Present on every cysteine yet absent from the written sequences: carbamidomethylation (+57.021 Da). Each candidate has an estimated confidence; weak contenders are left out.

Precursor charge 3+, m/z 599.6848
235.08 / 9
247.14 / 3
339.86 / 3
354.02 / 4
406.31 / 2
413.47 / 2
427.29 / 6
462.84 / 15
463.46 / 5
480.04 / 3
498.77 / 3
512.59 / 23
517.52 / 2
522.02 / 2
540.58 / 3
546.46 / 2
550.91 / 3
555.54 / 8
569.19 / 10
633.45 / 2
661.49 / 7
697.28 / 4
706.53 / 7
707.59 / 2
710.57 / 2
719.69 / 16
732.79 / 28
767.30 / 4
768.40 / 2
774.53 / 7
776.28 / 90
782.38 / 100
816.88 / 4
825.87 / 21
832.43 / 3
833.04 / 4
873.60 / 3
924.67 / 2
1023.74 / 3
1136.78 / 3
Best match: ISRHIVFAVLKQAVSE [0.99]
PTMs: none; Theoretical neutral mass: 1796.0309 Da; Explained intensity: 58%; Bonds covered: 8 of 15; Protein's organism: Schizosaccharomyces pombe; Residues the ladder does not order: I1-V6, K11-A13
Peak assignments:
ion	m/z
y2	235.08
b7^2	427.29
b8^2	462.84
b9^2	512.59
y10^2	546.46
b10^2	569.19
y6	661.49
b6	706.53
b6 M+1	707.59
b13^2	732.79
y7	774.53
b14^2	782.38
b15^2	825.87
y8	873.60
b8	924.67
b9	1023.74
b10	1136.78

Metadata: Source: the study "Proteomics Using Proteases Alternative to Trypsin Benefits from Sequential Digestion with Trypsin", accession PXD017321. The sample is from Schizosaccharomyces pombe OY26. Sample conditions: strain: oy26; material: whole cell lysate; extract: in-gel digest with GluC. Protein digestion was performed with Glu-C. The mass spectrometer used was LTQ Orbitrap Elite, with CID as the fragmentation method. Expect fragment mass errors of up to 0.5 m/z.